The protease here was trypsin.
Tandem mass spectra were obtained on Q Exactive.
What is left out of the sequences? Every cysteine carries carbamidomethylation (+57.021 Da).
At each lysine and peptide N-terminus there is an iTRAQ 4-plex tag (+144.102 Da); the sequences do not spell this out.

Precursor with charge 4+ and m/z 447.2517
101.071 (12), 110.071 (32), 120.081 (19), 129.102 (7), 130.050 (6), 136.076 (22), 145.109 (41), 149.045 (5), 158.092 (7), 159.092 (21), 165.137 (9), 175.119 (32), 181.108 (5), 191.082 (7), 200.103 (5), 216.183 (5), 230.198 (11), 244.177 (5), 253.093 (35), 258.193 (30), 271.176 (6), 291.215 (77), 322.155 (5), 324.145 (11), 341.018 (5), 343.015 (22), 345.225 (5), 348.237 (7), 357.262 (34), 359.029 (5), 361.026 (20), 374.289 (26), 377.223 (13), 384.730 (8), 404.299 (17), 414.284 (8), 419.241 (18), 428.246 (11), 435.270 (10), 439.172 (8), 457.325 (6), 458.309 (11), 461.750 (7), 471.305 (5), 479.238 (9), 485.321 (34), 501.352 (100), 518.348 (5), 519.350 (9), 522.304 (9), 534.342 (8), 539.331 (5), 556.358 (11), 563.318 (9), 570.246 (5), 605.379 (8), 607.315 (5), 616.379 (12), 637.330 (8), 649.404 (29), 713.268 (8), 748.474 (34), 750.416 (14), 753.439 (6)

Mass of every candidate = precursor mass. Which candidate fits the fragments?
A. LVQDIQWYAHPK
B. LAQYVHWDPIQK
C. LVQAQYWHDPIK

Final answer: C, LVQAQYWHDPIK. b and y ions that find a matching peak: 4 for A, 2 for B and 10 for C.

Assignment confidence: near certain
Identified fragments: {"291.215": "y1", "404.299": "y2", "501.352": "y3", "616.379": "y4", "753.439": "y5", "377.223": "y5++", "258.193": "b1", "357.262": "b2", "485.321": "b3", "556.358": "b4", "461.750": "y6-NH3++", "607.315": "y8-NH3++", "539.331": "b4-NH3", "230.198": "a1", "457.325": "a3", "200.103": "internal-QA", "253.093": "internal-HD", "324.145": "internal-WH", "439.172": "internal-WHD", "101.071": "immonium Q", "110.071": "immonium H", "136.076": "immonium Y", "159.092": "immonium W", "145.109": "cleaved tag"}